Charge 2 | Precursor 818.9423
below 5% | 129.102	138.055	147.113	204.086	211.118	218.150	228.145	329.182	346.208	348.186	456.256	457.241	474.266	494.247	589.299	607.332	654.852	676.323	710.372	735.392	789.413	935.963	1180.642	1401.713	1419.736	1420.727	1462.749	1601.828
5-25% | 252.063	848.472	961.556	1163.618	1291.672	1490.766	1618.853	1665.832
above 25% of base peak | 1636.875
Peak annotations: 147.113 y1+ +K, 218.150 y2+ +A, 346.208 y3+ +Q, 474.266 y4+ +Q, 589.299 y5+ +D, 676.323 y6+ +S, 789.413 y7+ +I, 228.145 b2+ +AR, 494.247 b4+ +HE, 607.332 b5+ +I, 735.392 b6+ +Q, 848.472 b7+ +L, 961.556 b8+ +I, 1163.618 b10+ +SD, 1291.672 b11+ +Q, 1419.736 b12+ +Q, 710.372 b12++, 1490.766 b13+ +A, 129.102 y1-H2O+, 329.182 y3-NH3+, 456.256 y4-H2O+, 457.241 y4-NH3+, 211.118 b2-NH3+, 1401.713 b12-H2O+, 1636.875 p+, 1420.727 b12+ iso1
Call: ARHEIQLISDQQAK
Confidence: confident
Modifications: none; Formula: C69H117N23O23; Explained intensity: 82%; Backbone bonds with an ion: 11 of 13; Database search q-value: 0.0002; Source protein: K Homology domain-containing protein (NEMVEDRAFT_v1g211503, A7SFJ6); Measured neutral mass: 1635.870 Da

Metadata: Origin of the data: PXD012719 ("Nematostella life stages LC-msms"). Species sampled: Nematostella vectensis. Peptides were produced with trypsin as the protease. Which instrument? Q Exactive. Where isotope peaks gave a fragment's charge, it was converted to its singly charged m/z.